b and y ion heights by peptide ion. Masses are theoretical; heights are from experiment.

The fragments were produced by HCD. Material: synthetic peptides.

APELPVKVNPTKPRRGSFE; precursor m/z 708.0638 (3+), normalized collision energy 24
[148.060 100] y1
[169.097 700] b2
[298.140 2600] b3
[411.224 1899] b4
[644.841 200] y11++
[694.376 700] y12++
[758.423 500] y13++
[807.957 500] y14++
[856.484 10000] y15++
[913.026 700] y16++
[977.547 900] y17++
[1026.073 100] y18++

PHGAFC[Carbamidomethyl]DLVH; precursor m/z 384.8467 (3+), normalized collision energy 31
[156.077 10000] y1
[182.092 100] b4++
[235.119 3201] b2
[242.132 500] y4++
[255.145 2700] y2
[255.627 200] b5++
[292.140 1700] b3
[322.147 400] y5++
[363.178 4800] b4
[368.229 1000] y3
[483.256 2700] y4
[510.246 2200] b5
[643.287 700] y5
[785.304 100] b7

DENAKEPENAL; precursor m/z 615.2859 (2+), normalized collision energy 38
[132.102 5698] y1
[203.139 4700] y2
[245.077 10000] b2
[317.182 700] y3
[359.120 6602] b3
[392.677 300] b7++
[430.157 4500] b4
[543.277 2800] y5
[558.252 900] b5
[672.320 200] y6
[687.294 5898] b6
[784.347 900] b7
[800.415 600] y7
[871.452 400] y8
[913.390 2100] b8
[985.495 200] y9
[1027.433 400] b9

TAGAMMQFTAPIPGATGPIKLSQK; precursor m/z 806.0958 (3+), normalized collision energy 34
[147.113 1600] y1
[173.092 2600] b2
[230.114 4199] b3
[275.171 400] y2
[301.151 2800] b4
[362.203 1100] y3
[407.263 300] y7++
[432.191 1300] b5
[435.774 300] y8++
[475.287 900] y4
[486.298 300] y9++
[521.816 300] y10++
[550.327 500] y11++
[563.232 600] b6
[598.854 10000] y12++
[603.382 1500] y5
[655.396 300] y13++
[691.290 600] b7
[703.922 700] y14++
[739.440 400] y15++
[813.519 1899] y7
[838.359 400] b8
[863.499 300] y17++
[870.541 1801] y8
[971.588 2200] y9
[993.048 200] y19++
[1010.443 600] b10
[1042.625 700] y10
[1071.558 300] b22++
[1099.647 1300] y11
[1196.700 10000] y12
[1309.784 400] y13
[1406.837 2200] y14
[1477.874 400] y15
[1578.921 300] y16

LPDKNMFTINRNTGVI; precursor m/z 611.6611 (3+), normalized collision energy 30
[132.102 7202] y1
[211.144 500] b2
[231.170 1000] y2
[326.171 500] b3
[423.713 200] b7++
[454.266 500] b4
[474.236 400] b8++
[568.309 300] b5
[659.383 400] y6
[665.850 300] b11++
[699.349 800] b6
[722.872 600] b12++
[773.426 3301] y7
[801.906 10000] b14++
[811.920 300] y14++
[846.418 600] b7
[851.441 7500] b15++
[860.446 1300] y15++
[886.510 1500] y8
[947.466 600] b8
[987.558 1500] y9
[1134.627 400] y10

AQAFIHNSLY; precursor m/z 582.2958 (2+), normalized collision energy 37
[136.074 4900] Y immonium
[182.081 4199] y1
[200.103 10000] b2
[271.140 2700] b3
[295.165 900] y2
[391.701 200] b7++
[418.208 1000] b4
[531.293 500] b5
[633.299 3301] y5
[668.352 1000] b6
[746.383 600] y6
[782.394 1200] b7
[869.426 1801] b8
[893.452 500] y7
[964.489 1700] y8

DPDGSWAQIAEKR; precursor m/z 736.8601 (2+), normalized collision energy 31
[175.119 1200] y1
[213.087 1100] b2
[303.214 1899] y2
[328.114 1000] b3
[385.135 800] b4
[408.240 100] y7++
[432.257 800] y3
[472.167 1500] b5
[501.280 500] y8++
[503.294 2100] y4
[544.796 500] y9++
[573.307 2800] y10++
[616.378 1600] y5
[630.820 1500] y11++
[658.247 600] b6
[679.347 10000] y12++
[729.284 700] b7
[744.436 2300] y6
[815.473 3701] y7
[857.342 400] b8
[970.427 200] b9
[1001.553 2100] y8
[1088.585 900] y9
[1145.606 1100] y10
[1260.633 900] y11

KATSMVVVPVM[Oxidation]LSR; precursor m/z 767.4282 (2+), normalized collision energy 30
[175.119 1000] y1
[200.139 2100] b2
[301.187 1500] b3
[388.219 800] b4
[519.260 2600] b5
[522.270 300] y4
[618.328 4399] b6
[621.339 200] y5
[717.396 3799] b7
[718.392 10000] y6
[816.465 3501] b8
[817.460 6699] y7
[916.528 8198] y8
[1015.597 4500] y9
[1146.637 1899] y10
[1233.669 2000] y11
[1334.717 2200] y12
[1405.754 1400] y13